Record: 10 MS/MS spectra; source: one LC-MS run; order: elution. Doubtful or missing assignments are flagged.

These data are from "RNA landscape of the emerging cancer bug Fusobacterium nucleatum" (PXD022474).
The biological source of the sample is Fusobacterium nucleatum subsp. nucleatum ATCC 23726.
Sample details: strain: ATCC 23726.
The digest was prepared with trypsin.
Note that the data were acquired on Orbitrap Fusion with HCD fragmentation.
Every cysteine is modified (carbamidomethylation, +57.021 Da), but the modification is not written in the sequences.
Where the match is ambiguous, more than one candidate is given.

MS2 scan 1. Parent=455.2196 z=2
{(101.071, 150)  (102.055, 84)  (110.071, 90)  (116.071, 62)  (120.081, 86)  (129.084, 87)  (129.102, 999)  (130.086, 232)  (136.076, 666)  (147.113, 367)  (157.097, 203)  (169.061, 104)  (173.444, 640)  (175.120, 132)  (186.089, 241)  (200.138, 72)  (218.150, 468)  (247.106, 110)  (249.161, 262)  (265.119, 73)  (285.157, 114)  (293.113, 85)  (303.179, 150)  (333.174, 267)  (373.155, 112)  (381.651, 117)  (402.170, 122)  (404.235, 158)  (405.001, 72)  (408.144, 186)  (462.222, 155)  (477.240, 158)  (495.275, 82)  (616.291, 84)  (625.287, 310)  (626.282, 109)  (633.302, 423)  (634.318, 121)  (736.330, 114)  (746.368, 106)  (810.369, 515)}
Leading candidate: VGQYEN(+0.98)AK
Chance of being right: 99%
Marked peaks: 101.071 [imm Q], 102.055 [imm E], 129.102 [a2], 130.086 [y1-NH3], 136.076 [imm Y], 147.113 [y1], 157.097 [b2], 186.089 [internal GQ], 200.138 [y2-H2O], 218.150 [y2], 265.119 [internal YE-CO], 285.157 [b3], 293.113 [internal YE], 333.174 [y3], 408.144 [internal YEN(+0.98)], 462.222 [y4], 625.287 [y5], 810.369 [y7]

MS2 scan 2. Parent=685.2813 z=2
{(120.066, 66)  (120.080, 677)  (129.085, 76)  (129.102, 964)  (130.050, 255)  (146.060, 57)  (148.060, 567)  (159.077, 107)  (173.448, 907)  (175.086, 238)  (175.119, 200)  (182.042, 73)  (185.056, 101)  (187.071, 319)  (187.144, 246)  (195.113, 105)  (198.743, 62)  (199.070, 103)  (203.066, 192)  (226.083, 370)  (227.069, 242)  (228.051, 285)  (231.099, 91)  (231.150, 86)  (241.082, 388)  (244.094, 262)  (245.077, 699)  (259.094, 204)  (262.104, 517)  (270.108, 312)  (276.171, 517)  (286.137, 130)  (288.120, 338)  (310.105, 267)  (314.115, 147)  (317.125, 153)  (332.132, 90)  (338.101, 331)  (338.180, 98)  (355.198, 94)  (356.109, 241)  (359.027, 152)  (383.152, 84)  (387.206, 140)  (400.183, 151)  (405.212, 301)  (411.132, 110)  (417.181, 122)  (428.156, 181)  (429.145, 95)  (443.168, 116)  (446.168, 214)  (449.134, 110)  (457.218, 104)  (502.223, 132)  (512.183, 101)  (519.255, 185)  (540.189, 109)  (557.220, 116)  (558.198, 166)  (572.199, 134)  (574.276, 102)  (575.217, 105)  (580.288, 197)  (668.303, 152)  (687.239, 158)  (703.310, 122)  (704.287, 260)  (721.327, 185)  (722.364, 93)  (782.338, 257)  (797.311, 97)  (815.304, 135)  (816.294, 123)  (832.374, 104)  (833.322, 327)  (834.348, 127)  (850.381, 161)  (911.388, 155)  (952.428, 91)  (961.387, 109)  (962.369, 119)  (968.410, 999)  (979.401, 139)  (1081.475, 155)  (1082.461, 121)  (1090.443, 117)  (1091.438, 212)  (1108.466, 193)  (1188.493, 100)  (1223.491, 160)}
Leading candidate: FKENW(+15.99)EEENE
Chance of being right: 90%
Marked peaks: 120.080 [imm F], 130.050 [y1-H2O], 148.060 [y1], 244.094 [y2-H2O], 245.077 [y2-NH3], 262.104 [y2], 276.171 [b2], 387.206 [b3-H2O], 405.212 [b3], 417.181 [b6-NH3^2+], 428.156 [internal ENW(+15.99)-H2O], 446.168 [internal ENW(+15.99)], 502.223 [b4-NH3], 519.255 [b4], 703.310 [b5-H2O], 721.327 [b5], 832.374 [b6-H2O], 850.381 [b6], 961.387 [b7-H2O], 979.401 [b7], 1090.443 [b8-H2O], 1091.438 [b8-NH3], 1108.466 [b8]

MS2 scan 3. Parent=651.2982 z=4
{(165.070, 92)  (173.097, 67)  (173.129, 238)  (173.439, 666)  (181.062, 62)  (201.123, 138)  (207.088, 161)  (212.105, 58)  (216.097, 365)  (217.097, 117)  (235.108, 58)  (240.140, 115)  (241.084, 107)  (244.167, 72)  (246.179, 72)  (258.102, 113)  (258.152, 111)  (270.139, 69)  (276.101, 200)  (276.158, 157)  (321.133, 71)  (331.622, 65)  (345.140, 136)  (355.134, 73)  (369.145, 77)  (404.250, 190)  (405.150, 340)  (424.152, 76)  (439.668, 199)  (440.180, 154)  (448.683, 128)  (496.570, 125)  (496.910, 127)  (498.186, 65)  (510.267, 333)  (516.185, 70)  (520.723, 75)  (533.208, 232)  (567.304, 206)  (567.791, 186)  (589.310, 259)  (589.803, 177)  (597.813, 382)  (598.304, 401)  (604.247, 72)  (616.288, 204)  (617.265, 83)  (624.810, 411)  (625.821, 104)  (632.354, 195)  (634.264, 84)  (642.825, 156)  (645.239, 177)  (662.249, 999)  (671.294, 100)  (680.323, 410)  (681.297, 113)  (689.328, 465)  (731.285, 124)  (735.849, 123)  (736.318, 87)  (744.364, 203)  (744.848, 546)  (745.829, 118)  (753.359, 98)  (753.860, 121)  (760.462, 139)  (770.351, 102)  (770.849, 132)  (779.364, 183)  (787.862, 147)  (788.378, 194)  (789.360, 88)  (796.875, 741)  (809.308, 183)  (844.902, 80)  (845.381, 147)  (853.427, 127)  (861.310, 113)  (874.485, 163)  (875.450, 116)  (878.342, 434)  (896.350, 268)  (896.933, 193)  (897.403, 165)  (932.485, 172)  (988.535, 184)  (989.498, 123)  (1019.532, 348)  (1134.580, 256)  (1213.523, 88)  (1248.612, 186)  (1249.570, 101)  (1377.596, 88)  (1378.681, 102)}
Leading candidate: M(+15.99)QEQEFSLSQENN(+0.98)SGDKVEKEK isolated at M+1
Chance of being right: 80%
Other contenders: M(+15.99)QEQEFSLSQEN(+0.98)NSGDKVEKEK isolated at M+1 (prob. 10%)
Marked peaks for the first candidate: 173.129 [internal SL-CO], 201.123 [internal SL], 212.105 [b2-CH4SO], 216.097 [internal SQ], 217.097 [internal FS-H2O], 235.108 [internal FS], 276.101 [b2], 276.158 [y2], 345.140 [internal SQE], 404.250 [y3], 405.150 [b3], 510.267 [y9^2+], 516.185 [b4-NH3], 533.208 [b4], 567.791 [y10^2+], 616.288 [y11-NH3^2+], 624.810 [y11^2+], 632.354 [y5], 662.249 [b5], 680.323 [y12-H2O^2+], 689.328 [y12^2+], 744.364 [y13-H2O^2+], 744.848 [y13-NH3^2+], 753.359 [y13^2+], 753.860 [y13^2+ 13C], 760.462 [y6], 787.862 [y14-H2O^2+], 796.875 [y14^2+], 809.308 [b6], 844.902 [y15-NH3^2+], 853.427 [y15^2+], 878.342 [b7-H2O], 896.350 [b7], 896.933 [y16^2+], 1019.532 [y9], 1134.580 [y10], 1248.612 [y11]

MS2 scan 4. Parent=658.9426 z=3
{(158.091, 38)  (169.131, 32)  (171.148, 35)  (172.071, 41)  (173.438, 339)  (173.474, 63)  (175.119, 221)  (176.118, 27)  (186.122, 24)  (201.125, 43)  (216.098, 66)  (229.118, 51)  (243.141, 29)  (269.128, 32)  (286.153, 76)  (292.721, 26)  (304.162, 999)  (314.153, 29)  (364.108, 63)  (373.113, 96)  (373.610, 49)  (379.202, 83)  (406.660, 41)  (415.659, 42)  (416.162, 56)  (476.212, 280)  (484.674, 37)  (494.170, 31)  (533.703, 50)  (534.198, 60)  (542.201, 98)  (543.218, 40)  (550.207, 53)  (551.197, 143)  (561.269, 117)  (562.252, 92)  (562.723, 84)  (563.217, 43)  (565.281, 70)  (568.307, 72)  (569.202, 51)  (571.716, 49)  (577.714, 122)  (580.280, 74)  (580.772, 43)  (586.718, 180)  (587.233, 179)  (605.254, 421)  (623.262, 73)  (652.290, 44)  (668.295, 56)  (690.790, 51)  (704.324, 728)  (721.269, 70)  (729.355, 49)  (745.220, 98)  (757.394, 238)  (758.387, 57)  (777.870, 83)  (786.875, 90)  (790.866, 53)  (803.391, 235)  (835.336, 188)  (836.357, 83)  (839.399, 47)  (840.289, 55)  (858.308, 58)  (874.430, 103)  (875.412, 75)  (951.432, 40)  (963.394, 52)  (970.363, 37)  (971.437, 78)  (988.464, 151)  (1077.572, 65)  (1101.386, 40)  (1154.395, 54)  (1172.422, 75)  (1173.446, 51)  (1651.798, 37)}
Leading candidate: SSDCRDLENAVVEGDER, carrying an aluminium ion in place of three protons (+23.958 Da) at an undetermined site
Chance of being right: 90%
Marked peaks: 158.091 [y1-NH3], 175.119 [y1], 201.125 [internal DL-CO], 229.118 [internal DL], 286.153 [y2-H2O], 304.162 [y2], 364.108 [b6-H2O^2+], 373.113 [b6^2+], 476.212 [y4], 494.170 [b8^2+], 542.201 [b9-H2O^2+], 551.197 [b9^2+], 577.714 [b10-H2O^2+], 586.718 [b10^2+], 587.233 [y5-H2O], 605.254 [y5], 704.324 [y6], 745.220 [b6], 803.391 [y7], 840.289 [b7-H2O], 858.308 [b7], 874.430 [y8], 971.437 [y9-NH3], 988.464 [y9], 1101.386 [b9], 1154.395 [b10-H2O], 1172.422 [b10]

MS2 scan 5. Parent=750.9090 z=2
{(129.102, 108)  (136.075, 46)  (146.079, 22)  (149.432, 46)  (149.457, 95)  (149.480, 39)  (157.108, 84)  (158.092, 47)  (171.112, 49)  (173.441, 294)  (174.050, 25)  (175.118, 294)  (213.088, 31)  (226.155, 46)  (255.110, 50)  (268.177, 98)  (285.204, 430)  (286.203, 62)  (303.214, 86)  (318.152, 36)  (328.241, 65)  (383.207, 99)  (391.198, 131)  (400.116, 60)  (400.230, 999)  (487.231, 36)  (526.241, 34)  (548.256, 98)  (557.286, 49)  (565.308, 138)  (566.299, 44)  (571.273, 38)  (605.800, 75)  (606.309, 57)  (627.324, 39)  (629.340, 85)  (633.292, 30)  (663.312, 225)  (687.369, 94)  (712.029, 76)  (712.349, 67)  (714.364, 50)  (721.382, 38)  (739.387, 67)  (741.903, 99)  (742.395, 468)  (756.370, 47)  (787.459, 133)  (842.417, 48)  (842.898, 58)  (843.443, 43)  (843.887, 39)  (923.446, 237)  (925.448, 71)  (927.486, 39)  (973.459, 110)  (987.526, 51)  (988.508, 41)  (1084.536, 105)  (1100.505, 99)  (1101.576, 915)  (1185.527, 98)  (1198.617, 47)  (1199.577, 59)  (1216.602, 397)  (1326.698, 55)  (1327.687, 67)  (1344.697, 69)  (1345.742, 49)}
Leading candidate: RKN(+0.98)NAESGIELLR
Chance of being right: 30%
Marked peaks: 157.108 [y1-H2O], 158.092 [y1-NH3], 171.112 [internal GI], 175.118 [y1], 268.177 [b2-NH3], 285.204 [b2], 383.207 [b3-NH3], 400.230 [b3], 714.364 [b6], 741.903 [precursor-H2O^2+], 742.395 [precursor-NH3^2+], 787.459 [y7], 1101.576 [y10], 1198.617 [y11-H2O], 1199.577 [y11-NH3], 1216.602 [y11], 1326.698 [b12], 1327.687 [y12-NH3], 1344.697 [y12]

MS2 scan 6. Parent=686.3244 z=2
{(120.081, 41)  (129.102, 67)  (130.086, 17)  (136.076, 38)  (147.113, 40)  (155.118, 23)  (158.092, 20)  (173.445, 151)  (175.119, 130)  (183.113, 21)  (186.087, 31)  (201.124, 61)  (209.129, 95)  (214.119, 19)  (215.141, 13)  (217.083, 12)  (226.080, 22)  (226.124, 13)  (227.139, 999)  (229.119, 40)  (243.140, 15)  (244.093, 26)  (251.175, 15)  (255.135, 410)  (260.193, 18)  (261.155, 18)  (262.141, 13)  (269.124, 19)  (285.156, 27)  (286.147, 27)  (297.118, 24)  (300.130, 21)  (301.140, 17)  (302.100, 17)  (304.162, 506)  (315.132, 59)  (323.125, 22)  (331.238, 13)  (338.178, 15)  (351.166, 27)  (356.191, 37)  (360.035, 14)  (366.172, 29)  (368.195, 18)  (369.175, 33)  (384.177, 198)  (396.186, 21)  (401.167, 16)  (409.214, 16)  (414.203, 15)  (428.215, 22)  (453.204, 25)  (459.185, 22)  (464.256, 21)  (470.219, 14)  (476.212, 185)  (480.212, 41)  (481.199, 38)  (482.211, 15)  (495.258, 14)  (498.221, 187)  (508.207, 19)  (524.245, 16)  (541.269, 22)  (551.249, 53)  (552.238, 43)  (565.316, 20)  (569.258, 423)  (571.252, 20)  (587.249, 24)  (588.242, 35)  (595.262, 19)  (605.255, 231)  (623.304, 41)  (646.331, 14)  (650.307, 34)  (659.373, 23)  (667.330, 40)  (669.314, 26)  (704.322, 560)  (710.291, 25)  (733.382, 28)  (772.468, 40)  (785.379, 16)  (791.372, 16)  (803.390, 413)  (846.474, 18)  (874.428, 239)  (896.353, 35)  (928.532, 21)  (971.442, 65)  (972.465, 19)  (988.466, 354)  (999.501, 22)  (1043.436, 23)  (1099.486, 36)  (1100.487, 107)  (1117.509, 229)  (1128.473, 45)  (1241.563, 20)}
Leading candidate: (+26.02)-DLENAVVEGDER
Chance of being right: 55%
Marked peaks: 158.092 [y1-NH3], 175.119 [y1], 186.087 [internal NA], 201.124 [internal VE-CO], 227.139 [a2], 229.119 [internal VE], 244.093 [internal EN], 255.135 [b2], 285.156 [internal NAV], 297.118 [internal ENA-H2O], 302.100 [internal EGD], 304.162 [y2], 315.132 [internal ENA], 384.177 [b3], 401.167 [internal VEGD], 428.215 [internal LENA], 459.185 [y4-NH3], 476.212 [y4], 480.212 [b4-H2O], 498.221 [b4], 551.249 [b5-H2O], 569.258 [b5], 605.255 [y5], 704.322 [y6], 785.379 [y7-H2O], 803.390 [y7], 874.428 [y8], 971.442 [y9-NH3], 988.466 [y9], 1100.487 [y10-NH3], 1117.509 [y10]

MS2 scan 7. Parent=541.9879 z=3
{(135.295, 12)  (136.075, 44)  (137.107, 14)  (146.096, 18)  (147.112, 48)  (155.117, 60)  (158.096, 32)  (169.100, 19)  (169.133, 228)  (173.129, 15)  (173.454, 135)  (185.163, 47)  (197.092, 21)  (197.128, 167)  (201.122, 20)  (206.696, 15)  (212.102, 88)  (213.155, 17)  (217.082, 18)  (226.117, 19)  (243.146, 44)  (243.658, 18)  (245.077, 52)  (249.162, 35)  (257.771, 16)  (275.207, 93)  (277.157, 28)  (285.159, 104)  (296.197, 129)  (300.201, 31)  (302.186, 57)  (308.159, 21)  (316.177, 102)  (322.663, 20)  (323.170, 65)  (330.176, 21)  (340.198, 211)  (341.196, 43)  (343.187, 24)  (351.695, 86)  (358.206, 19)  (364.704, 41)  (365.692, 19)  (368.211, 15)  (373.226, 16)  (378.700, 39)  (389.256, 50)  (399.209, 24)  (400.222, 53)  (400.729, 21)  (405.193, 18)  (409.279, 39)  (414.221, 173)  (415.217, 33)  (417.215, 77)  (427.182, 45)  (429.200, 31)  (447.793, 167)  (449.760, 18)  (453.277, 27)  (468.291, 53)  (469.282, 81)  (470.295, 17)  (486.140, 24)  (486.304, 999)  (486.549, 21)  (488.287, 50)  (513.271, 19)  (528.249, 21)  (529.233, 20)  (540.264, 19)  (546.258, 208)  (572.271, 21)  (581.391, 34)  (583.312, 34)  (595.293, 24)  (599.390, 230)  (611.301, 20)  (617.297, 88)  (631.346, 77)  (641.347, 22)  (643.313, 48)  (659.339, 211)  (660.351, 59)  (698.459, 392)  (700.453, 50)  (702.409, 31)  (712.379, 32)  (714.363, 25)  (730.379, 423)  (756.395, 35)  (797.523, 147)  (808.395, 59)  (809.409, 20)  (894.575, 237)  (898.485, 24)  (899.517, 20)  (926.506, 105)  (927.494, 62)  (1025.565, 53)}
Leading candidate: (+26.02)-FKDEIAPVVIPNKK
Chance of being right: 90%
Marked peaks: 146.096 [a1], 147.112 [y1], 169.133 [internal PV-CO], 197.128 [internal PV], 212.102 [internal PN], 217.082 [internal DE-CO], 243.146 [internal NK], 243.658 [y4^2+], 245.077 [internal DE], 275.207 [y2], 285.159 [b2-NH3], 296.197 [internal PVV], 300.201 [y5^2+], 302.186 [b2], 330.176 [b5^2+], 340.198 [internal PNK], 365.692 [b6^2+], 389.256 [y3], 399.209 [b3-H2O], 409.279 [internal PVVI], 414.221 [b7^2+], 417.215 [b3], 429.200 [internal DEIA], 447.793 [y8^2+], 468.291 [y4-H2O], 469.282 [y4-NH3], 486.304 [y4], 528.249 [b4-H2O], 529.233 [b4-NH3], 546.258 [b4], 599.390 [y5], 631.346 [a5], 659.339 [b5], 698.459 [y6], 712.379 [b6-H2O], 730.379 [b6], 797.523 [y7], 809.409 [b7-H2O], 894.575 [y8], 926.506 [b8], 1025.565 [b9]

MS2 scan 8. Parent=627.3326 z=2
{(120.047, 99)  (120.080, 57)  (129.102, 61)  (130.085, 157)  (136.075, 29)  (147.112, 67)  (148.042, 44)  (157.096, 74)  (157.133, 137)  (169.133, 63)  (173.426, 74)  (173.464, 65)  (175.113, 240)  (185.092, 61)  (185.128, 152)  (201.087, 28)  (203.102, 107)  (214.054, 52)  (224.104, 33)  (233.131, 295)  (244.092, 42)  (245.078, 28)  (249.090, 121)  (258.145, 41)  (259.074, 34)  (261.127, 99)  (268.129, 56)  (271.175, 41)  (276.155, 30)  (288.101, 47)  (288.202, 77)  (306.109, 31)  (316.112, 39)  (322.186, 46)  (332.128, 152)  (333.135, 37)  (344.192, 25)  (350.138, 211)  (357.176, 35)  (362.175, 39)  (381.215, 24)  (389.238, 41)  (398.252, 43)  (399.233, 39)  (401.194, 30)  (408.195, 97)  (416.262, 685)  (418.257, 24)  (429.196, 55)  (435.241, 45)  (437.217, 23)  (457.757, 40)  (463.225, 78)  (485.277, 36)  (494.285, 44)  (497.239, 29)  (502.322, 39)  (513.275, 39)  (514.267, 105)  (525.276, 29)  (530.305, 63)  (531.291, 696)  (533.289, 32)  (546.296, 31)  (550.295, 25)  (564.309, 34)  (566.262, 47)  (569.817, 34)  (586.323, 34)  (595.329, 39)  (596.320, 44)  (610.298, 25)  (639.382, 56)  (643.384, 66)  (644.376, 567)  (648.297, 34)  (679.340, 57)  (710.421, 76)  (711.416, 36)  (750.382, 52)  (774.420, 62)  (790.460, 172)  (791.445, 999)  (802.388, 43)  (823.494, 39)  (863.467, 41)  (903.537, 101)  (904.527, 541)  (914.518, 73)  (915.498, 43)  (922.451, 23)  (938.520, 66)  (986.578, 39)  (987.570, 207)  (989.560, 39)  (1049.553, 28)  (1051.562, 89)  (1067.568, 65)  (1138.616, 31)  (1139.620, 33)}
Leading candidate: TTM(+15.99)IFIN(+0.98)QIR
Chance of being right: 99%
Marked peaks: 120.080 [imm F], 185.092 [b2-H2O], 203.102 [b2], 233.131 [internal M(+15.99)I-CO], 244.092 [internal N(+0.98)Q], 249.090 [internal TM(+15.99)], 261.127 [internal M(+15.99)I], 271.175 [y2-NH3], 288.202 [y2], 332.128 [b3-H2O], 350.138 [b3], 357.176 [internal IN(+0.98)Q], 362.175 [internal TM(+15.99)I], 398.252 [y3-H2O], 399.233 [y3-NH3], 408.195 [internal M(+15.99)IF], 416.262 [y3], 463.225 [b4], 514.267 [y4-NH3], 531.291 [y4], 546.296 [b5-CH4SO], 610.298 [b5], 644.376 [y5], 774.420 [y6-NH3], 791.445 [y6], 904.527 [y7], 987.570 [y8-CH4SO], 1051.562 [y8]

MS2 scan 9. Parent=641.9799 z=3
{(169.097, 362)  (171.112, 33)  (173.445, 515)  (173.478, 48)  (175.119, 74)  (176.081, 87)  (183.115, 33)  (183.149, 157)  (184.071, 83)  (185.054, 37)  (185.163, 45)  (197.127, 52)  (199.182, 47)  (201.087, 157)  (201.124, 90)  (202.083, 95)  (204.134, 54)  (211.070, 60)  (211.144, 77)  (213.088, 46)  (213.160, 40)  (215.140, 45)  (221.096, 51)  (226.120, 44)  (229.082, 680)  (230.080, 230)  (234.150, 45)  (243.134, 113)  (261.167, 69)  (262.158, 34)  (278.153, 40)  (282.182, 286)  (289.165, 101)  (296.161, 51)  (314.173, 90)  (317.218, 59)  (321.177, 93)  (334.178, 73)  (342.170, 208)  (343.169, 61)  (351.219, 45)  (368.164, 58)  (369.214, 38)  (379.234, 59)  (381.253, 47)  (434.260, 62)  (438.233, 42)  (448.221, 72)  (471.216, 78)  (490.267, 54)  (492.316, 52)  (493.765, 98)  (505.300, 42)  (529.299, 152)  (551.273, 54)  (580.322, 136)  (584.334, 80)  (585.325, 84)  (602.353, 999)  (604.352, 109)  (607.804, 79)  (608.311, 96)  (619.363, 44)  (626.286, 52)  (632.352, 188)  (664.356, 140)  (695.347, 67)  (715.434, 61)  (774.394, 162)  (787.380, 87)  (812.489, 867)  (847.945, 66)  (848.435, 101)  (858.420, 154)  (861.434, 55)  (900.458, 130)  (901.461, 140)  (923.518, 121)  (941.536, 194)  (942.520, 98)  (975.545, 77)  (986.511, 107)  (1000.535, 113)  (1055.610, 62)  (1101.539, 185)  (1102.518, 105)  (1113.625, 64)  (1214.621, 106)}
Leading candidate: NDFGYLIDKYDKW(+3.99)SR
Chance of being right: 45%
Other contenders: NDFGYIIDKYDKW(+3.99)SR (prob. 45%)
The sequence fits with Ile and with Leu.
Marked peaks for the first candidate: 175.119 [y1], 202.083 [a2], 230.080 [b2], 493.765 [y7^2+], 551.273 [y8^2+], 580.322 [y4], 607.804 [y9^2+], 608.311 [y9^2+ 13C], 664.356 [y10^2+], 695.347 [y5], 774.394 [y12^2+], 847.945 [y13^2+], 858.420 [y6], 986.511 [y7], 1101.539 [y8], 1214.621 [y9]

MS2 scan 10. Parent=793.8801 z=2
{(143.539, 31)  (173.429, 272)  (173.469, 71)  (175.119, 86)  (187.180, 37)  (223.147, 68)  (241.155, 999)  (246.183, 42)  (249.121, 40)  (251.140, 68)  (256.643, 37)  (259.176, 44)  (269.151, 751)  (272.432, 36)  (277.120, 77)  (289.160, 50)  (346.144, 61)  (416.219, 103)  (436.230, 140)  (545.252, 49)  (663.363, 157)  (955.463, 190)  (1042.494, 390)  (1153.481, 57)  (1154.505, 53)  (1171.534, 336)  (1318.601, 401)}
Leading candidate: (+26.02)-ELFESYENIFNR
Chance of being right: 85%
Marked peaks: 175.119 [y1], 241.155 [a2], 249.121 [internal FE-CO], 251.140 [b2-H2O], 269.151 [b2], 277.120 [internal FE], 289.160 [y2], 416.219 [b3], 436.230 [y3], 545.252 [b4], 663.363 [y5], 955.463 [y7], 1042.494 [y8], 1154.505 [y9-NH3], 1171.534 [y9], 1318.601 [y10]